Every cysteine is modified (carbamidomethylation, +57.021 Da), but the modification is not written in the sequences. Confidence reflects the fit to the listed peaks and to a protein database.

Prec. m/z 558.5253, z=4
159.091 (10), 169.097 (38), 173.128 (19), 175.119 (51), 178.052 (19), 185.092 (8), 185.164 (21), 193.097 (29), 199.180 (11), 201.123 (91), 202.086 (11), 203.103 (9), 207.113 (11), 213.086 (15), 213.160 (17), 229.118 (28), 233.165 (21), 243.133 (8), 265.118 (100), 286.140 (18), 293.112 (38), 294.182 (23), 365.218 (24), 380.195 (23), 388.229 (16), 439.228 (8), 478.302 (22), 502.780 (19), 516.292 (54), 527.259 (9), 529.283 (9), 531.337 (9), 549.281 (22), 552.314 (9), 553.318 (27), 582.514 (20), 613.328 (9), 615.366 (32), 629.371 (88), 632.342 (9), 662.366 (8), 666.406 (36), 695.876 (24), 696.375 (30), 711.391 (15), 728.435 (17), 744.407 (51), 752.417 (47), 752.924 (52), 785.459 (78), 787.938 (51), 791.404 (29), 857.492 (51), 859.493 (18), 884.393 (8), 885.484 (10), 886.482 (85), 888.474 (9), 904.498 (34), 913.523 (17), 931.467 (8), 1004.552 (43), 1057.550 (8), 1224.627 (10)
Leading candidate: YETEKNNGAGYFLEHLAFK
Confidence in the match: 99%
Alternatives: -
Formula: C103H147N25O31
Calculated mass: 2230.0695 Da
Mass error: +1.2 ppm
Matched intensity: 26%
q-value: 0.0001
Interpreted peaks: 265.12: a(2) | 744.41: y(6) | 857.49: y(7) | 1004.55: y(8) | 293.11: b(2) | 615.37: y(5) | 365.22: y(3) | 380.20: int. LEH | 294.18: y(2) | 478.30: y(4) | 502.78: y(8)++ | 1224.63: y(10) | 527.26: int. FLEH

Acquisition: Derived from Mus musculus. Conditions of this sample: strain: conditionally immortalized mouse podocyte line; material: differentiated podocytes (cultured cells); treatment: dasatinib; dose: 2 µM; time: 1 h treatment; extract: phosphotyrosine immunoprecipitation, in-gel trypsin digest. Digestion: trypsin. For these measurements the instrument was Q Exactive.